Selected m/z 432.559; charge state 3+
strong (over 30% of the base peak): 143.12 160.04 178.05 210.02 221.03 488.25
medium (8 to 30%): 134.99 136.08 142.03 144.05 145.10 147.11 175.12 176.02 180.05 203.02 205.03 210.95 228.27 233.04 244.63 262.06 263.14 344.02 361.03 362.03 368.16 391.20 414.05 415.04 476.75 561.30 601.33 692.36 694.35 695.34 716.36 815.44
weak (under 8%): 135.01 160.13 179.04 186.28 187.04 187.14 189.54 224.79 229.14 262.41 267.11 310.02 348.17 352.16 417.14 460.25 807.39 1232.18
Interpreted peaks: y1 (175.12) | y3 (391.20) | y4 (488.25) | y4++ (244.63) | y5 (601.33) | y6 (716.36) | y8++ (476.75) | b6 (695.34) | b6++ (348.17) | a2 (187.14)
Possible identities: {"LTEHVDLPTDR": 0.99}
Mods: none
Observed mass: 1294.655 Da

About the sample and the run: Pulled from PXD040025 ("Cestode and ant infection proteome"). In terms of species, the sample is from Temnothorax nylanderi. Protein cleavage by trypsin. Instrument = Q Exactive HF; fragmentation = HCD.